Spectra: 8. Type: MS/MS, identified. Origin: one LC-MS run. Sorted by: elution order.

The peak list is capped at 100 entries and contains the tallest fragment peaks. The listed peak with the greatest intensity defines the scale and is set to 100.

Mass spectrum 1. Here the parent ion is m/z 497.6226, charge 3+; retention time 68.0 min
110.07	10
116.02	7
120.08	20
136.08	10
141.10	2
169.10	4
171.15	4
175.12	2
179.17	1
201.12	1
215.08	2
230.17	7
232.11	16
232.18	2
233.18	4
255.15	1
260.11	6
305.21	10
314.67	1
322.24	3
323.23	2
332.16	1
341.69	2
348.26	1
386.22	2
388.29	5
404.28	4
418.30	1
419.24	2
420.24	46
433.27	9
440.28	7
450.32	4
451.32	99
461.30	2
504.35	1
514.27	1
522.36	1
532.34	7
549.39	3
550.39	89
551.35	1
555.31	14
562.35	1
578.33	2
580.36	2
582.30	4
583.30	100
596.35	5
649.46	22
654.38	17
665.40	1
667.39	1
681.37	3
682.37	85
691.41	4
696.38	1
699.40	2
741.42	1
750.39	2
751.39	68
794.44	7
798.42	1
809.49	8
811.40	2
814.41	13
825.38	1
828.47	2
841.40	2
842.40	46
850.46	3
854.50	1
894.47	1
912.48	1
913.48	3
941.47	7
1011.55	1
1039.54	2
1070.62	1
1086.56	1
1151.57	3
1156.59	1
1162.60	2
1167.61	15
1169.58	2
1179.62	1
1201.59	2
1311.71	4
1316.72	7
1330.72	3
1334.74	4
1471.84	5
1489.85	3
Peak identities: y1 at 451.32 | y2 at 550.39 | y3 at 649.46 | y4 at 809.49 | b1 at 420.24 | b2 at 583.30 | b3 at 682.37 | b4 at 842.40 | b5 at 941.47 | a2 at 555.31 | a3 at 654.38 | a4 at 814.41 | a5 at 913.48 | int. VC(+57.02)-28 at 232.11 | int. VC(+57.02) at 260.11 | imm(Y) at 136.08 | cleaved tag at 305.21
Proposed sequence: (+304.21)-DYVC(+57.02)VVK(+304.21)
Estimated probability: 0.99

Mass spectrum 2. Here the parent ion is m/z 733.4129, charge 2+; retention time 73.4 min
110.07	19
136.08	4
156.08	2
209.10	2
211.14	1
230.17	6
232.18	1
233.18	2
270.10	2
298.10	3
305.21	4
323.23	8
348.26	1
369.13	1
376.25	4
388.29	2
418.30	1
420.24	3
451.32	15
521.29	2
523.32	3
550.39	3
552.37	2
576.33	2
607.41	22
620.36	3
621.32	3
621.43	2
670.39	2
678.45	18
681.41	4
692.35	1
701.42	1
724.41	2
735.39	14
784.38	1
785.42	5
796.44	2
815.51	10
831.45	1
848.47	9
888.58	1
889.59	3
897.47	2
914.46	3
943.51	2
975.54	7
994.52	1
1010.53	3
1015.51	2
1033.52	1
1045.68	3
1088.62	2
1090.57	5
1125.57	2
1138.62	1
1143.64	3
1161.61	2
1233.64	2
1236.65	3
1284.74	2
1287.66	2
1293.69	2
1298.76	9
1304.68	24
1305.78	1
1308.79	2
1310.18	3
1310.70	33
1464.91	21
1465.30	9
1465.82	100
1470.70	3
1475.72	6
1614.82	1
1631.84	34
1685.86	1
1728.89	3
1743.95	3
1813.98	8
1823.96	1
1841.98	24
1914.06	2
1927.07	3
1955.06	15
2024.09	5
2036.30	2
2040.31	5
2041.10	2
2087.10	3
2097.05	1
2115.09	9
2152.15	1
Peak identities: y1 at 451.32 | y2 at 552.37 | y3 at 681.41 | y4 at 796.44 | y5 at 943.51 | y6 at 1090.57 | b1 at 376.25 | b2 at 523.32 | b3 at 670.39 | b4 at 785.42 | b5 at 914.46 | b6 at 1015.51 | a1 at 348.26 | parent-18^2 at 724.41 | parent at 1465.82 | cleaved tag at 305.21
Proposed sequence: (+304.21)-AFFDETK(+304.21)
Estimated probability: 0.90

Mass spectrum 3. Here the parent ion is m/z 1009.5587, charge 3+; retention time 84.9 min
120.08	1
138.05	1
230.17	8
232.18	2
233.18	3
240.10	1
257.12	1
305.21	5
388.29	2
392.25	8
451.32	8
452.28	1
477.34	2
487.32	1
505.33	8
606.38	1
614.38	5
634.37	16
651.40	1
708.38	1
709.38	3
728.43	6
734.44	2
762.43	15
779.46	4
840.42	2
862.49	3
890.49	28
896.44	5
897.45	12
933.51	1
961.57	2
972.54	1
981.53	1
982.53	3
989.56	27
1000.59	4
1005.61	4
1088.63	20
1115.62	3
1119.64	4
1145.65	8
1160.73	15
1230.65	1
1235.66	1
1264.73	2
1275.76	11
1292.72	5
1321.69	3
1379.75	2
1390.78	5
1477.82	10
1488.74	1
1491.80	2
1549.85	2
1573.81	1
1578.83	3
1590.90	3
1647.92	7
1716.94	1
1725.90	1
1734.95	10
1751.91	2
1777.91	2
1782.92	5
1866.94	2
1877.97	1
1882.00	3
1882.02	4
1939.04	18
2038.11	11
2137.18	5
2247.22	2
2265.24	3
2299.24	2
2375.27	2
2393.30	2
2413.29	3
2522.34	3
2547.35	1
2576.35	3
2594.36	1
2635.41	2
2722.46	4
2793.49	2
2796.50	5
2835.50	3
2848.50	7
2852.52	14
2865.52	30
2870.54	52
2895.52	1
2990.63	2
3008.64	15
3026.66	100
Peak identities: y1 at 451.32 | y2 at 614.38 | y3 at 728.43 | y4 at 1160.73 | y5 at 1275.76 | y6 at 1390.78 | y7 at 1477.82 | y8 at 1590.90 | y9 at 1647.92 | y10 at 1734.95 | y11 at 1882.02 | y12 at 1939.04 | y13 at 2038.11 | y14 at 2137.18 | y15 at 2265.24 | y16 at 2393.30 | y17 at 2522.34 | y18 at 2635.41 | b1 at 392.25 | b2 at 505.33 | b3 at 634.37 | b4 at 762.43 | b5 at 890.49 | b6 at 989.56 | b7 at 1088.63 | b8 at 1145.65 | b9 at 1292.72 | b10 at 1379.75 | b12 at 1549.85 | b14 at 1751.91 | b15 at 1866.94 | b16 at 2299.24 | b17 at 2413.29 | b18 at 2576.35 | y10-18 at 1716.94 | y15-18 at 2247.22 | y16-18 at 2375.27 | b2-18 at 487.32 | b6-17 at 972.54 | a2 at 477.34 | a3 at 606.38 | a4 at 734.44 | a5 at 862.49 | a9 at 1264.73 | parent at 3026.66 | int. QQ at 257.12 | imm(F) at 120.08 | cleaved tag at 305.21
Proposed sequence: (+304.21)-SIEQQVVGFSGLSDDK(+304.21)NYK(+304.21)
Estimated probability: 0.99

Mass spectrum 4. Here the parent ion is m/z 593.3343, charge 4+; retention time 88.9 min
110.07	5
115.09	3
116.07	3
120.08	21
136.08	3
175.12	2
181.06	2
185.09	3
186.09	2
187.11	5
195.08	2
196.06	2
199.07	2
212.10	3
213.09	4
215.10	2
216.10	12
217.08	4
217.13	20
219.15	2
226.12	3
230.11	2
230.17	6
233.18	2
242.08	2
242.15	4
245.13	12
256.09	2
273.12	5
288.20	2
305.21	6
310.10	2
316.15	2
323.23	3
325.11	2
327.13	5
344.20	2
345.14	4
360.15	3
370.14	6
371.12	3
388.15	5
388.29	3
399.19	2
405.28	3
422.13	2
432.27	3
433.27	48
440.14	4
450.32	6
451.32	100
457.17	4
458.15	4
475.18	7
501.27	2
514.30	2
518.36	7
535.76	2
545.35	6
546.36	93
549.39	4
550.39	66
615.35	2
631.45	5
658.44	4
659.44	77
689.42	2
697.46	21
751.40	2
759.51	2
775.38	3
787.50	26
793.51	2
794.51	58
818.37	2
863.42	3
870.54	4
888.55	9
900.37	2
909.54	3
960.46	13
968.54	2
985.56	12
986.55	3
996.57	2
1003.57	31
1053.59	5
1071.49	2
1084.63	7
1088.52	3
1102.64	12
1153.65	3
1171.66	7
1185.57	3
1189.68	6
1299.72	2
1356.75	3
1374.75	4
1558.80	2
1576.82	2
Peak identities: y1 at 451.32 | y2 at 550.39 | y3 at 697.46 | y4 at 794.51 | y5 at 909.54 | y6 at 996.57 | y7 at 1053.59 | b1 at 433.27 | b2 at 546.36 | b3 at 659.44 | b4 at 787.50 | b5 at 888.55 | b6 at 1003.57 | b7 at 1102.64 | b8 at 1189.68 | b10 at 1374.75 | b12 at 1576.82 | b5-18 at 870.54 | b6-18 at 985.56 | b6-17 at 986.55 | b7-18 at 1084.63 | b8-18 at 1171.66 | b9-18 at 1299.72 | b10-18 at 1356.75 | b12-18 at 1558.80 | a1 at 405.28 | a2 at 518.36 | a3 at 631.45 | a4 at 759.51 | int. DP-28 at 185.09 | int. QG at 186.09 | int. VS at 187.11 | int. TD-18 at 199.07 | int. QT-18 at 212.10 | int. DP at 213.09 | int. DV at 215.10 | int. SQ at 216.10 | int. TD at 217.08 | int. PF-28 at 217.13 | int. QT at 230.11 | int. LQ at 242.15 | int. PF at 245.13 | int. SQG at 273.12 | int. TDV at 316.15 | int. QTD-18 at 327.13 | int. PFV at 344.20 | int. QTD at 345.14 | int. DPF at 360.15 | int. QGSD at 388.15 | imm(F) at 120.08 | cleaved tag at 305.21
Proposed sequence: (+304.21)-QLLQTDVSQGSDPFVK(+304.21)
Estimated probability: 0.99

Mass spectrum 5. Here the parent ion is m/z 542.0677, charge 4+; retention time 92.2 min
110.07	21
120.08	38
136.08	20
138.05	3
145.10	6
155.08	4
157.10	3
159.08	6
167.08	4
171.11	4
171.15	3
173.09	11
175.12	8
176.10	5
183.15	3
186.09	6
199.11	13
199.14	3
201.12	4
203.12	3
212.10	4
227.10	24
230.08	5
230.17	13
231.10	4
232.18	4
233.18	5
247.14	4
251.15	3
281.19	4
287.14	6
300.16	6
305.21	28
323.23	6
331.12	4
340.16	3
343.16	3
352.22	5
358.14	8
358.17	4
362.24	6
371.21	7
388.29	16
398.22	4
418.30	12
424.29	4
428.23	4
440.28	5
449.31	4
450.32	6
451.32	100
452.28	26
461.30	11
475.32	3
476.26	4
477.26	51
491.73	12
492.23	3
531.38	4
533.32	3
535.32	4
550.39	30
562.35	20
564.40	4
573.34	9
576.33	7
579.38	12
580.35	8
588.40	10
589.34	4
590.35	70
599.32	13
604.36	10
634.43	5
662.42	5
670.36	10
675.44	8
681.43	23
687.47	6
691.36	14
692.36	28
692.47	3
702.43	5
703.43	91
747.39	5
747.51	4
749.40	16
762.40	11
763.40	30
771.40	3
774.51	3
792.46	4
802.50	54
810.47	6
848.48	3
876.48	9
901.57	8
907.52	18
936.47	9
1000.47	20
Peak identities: y1 at 451.32 | y2 at 550.39 | y3 at 681.43 | y4 at 810.47 | y5 at 907.52 | b1 at 362.24 | b2 at 477.26 | b3 at 590.35 | b4 at 703.43 | b5 at 802.50 | b6 at 901.57 | y4-18 at 792.46 | a3 at 562.35 | a4 at 675.44 | a5 at 774.51 | int. AT-28 at 145.10 | int. AT-18 at 155.08 | int. TG at 159.08 | int. VA at 171.11 | int. VV-28 at 171.15 | int. AT at 173.09 | int. GQ at 186.09 | int. PE-28 at 199.11 | int. VV at 199.14 | int. PE at 227.10 | int. TGQ at 287.14 | int. PEM at 358.14 | int. ATGQ at 358.17 | cleaved tag at 305.21
Proposed sequence: (+304.21)-GDILVVATGQPEMVK(+304.21)
Estimated probability: 0.99

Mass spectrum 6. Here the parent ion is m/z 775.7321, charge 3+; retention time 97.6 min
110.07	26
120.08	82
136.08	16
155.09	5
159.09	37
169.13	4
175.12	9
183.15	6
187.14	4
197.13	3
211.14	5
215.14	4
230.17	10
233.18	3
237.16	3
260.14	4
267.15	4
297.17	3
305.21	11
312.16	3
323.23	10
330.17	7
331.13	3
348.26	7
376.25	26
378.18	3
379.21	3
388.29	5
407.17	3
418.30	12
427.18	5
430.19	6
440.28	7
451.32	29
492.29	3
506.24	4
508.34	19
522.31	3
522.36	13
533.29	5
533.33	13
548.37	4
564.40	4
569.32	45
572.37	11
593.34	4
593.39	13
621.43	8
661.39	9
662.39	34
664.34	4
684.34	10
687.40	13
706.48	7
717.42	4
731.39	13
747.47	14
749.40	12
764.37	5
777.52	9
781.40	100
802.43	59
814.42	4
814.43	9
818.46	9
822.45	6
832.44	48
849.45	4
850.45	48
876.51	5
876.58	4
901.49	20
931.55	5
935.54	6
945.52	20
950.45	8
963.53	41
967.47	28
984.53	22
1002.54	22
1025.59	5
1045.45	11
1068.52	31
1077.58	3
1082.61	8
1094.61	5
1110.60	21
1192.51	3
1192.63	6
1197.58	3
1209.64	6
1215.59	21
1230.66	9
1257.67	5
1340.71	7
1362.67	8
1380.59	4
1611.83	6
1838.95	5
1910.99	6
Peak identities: y1 at 175.12 | y5 at 569.32 | y6 at 684.34 | y7 at 781.40 | y8 at 967.47 | y9 at 1068.52 | y10 at 1215.59 | y11 at 1362.67 | b1 at 418.30 | b2 at 533.33 | b4 at 749.40 | b5 at 850.45 | b6 at 963.53 | b7 at 1110.60 | b8 at 1257.67 | y7-17 at 764.37 | y8-17 at 950.45 | y10-18 at 1197.58 | b4-18 at 731.39 | b5-18 at 832.44 | b6-18 at 945.52 | b9-18 at 1340.71 | a5 at 822.45 | a6 at 935.54 | a7 at 1082.61 | int. TL-28 at 187.14 | int. TL-18 at 197.13 | int. TL at 215.14 | int. PDGH at 407.17 | int. PDGHV at 506.24 | imm(H) at 110.07 | imm(F) at 120.08 | imm(W) at 159.09 | cleaved tag at 305.21
Proposed sequence: (+304.21)-LDESTLFFTWPDGHVTR
Estimated probability: 0.99

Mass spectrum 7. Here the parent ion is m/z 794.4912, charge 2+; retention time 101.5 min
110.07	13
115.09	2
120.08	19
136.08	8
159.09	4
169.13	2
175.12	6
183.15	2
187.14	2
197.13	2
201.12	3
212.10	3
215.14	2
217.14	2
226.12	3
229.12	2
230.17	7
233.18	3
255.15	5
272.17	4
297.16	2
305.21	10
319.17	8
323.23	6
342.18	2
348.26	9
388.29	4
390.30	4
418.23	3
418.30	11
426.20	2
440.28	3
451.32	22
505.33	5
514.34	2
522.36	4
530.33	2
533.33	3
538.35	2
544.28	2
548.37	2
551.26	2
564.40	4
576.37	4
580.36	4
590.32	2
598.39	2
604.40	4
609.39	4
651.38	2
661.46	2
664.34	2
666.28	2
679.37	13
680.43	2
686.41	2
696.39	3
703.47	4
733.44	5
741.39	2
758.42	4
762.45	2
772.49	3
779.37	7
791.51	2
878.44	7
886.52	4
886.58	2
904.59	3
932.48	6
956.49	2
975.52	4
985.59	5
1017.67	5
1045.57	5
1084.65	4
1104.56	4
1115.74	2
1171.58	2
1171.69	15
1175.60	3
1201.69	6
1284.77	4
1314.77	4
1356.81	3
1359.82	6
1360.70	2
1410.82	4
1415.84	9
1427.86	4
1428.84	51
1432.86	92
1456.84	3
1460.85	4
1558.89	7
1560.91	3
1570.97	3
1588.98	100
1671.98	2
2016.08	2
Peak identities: y1 at 175.12 | y2 at 272.17 | b1 at 418.30 | b2 at 505.33 | b3 at 604.40 | b4 at 703.47 | b8 at 1115.74 | y2-17 at 255.15 | y3-17 at 342.18 | y10-18^2 at 533.33 | b5-18 at 772.49 | a1 at 390.30 | cleaved tag at 305.21
Proposed sequence: (+304.21)-LSVVSLLVNSPR
Estimated probability: 0.90

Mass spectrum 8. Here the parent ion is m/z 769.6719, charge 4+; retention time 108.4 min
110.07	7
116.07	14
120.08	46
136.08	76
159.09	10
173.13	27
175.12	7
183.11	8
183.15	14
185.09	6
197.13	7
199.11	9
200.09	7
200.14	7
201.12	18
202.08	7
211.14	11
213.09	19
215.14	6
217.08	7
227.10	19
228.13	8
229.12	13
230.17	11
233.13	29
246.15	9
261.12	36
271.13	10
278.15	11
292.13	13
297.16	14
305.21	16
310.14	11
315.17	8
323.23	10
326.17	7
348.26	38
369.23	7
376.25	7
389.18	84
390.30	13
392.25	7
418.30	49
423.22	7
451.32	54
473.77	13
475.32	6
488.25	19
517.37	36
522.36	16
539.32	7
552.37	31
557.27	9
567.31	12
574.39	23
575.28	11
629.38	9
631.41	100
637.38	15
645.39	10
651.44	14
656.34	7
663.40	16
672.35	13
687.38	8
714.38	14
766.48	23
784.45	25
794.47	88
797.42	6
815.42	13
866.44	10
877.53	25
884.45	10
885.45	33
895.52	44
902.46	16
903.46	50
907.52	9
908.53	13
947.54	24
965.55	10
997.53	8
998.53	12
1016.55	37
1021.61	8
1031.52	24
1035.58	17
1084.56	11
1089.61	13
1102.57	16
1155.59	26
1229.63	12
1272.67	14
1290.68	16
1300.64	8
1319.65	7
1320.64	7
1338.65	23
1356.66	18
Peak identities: y1 at 451.32 | y2 at 552.37 | y3 at 651.44 | y5 at 877.53 | y7 at 1089.61 | b2 at 567.31 | b3 at 714.38 | b4 at 815.42 | b5 at 902.46 | b7 at 1102.57 | b4-18 at 797.42 | b5-18 at 884.45 | b6-18 at 997.53 | b7-18 at 1084.56 | b9-18 at 1300.64 | a1 at 392.25 | a2 at 539.32 | imm(F) at 120.08 | cleaved tag at 305.21
Proposed sequence: (+304.21)-DFFTSLSSEVELLLTPDPEVTK(+304.21)
Estimated probability: 0.90

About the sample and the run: Biological source: Rattus norvegicus. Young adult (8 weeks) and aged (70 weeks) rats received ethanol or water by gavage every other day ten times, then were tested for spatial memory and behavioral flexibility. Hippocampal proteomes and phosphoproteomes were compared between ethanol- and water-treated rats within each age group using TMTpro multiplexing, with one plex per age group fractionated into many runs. Conditions of this sample: material: hippocampus; time: young adult (8 weeks old at start); tmt mix: ethanol gavage and water gavage rats; fraction: 5. Peptides were produced with trypsin as the protease. Instrument for these spectra: Q Exactive HF.